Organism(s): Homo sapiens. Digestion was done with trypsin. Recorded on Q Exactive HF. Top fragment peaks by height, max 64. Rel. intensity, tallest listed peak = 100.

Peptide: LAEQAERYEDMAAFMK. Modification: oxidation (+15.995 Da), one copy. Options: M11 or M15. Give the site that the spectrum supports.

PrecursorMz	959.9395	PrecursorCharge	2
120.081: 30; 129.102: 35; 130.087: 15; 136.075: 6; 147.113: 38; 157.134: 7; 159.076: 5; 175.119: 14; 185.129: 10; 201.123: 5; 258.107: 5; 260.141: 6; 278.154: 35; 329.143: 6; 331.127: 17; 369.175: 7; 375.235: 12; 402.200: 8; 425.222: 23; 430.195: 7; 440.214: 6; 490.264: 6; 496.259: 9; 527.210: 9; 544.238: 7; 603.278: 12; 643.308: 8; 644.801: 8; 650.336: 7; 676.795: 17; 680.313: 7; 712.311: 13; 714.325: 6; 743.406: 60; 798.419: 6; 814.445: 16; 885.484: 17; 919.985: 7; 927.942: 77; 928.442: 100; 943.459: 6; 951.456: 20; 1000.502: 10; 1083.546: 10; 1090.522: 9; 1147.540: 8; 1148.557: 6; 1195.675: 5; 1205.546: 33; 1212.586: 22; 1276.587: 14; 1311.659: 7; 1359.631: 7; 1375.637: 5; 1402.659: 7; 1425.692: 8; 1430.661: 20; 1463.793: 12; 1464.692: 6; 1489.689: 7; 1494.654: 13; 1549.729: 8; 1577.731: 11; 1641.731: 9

M11 accounts for y2 at 278.154, y3 at 425.222 and b11^2 at 676.795, which M15 cannot do. The site turns out to be M11: LAEQAERYEDM(+15.99)AAFMK.

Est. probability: 99%
Fragment annotation:
mz,ion
120.081,immonium F
129.102,y1-H2O
130.087,y1-NH3
136.075,immonium Y
147.113,y1
157.134,a2
185.129,b2
260.141,y2-H2O
278.154,y2
329.143,internal AEQ
425.222,y3
496.259,y4
603.278,b10^2
650.336,y6-CH4SO
676.795,b11^2
712.311,b12^2
798.419,b7
927.942,precursor-CH4SO^2
928.442,precursor-CH4SO^2 isotope
943.459,b8-H2O
1090.522,b9
1205.546,b10
1430.661,b13-CH4SO
1494.654,b13
1577.731,b14-CH4SO
1641.731,b14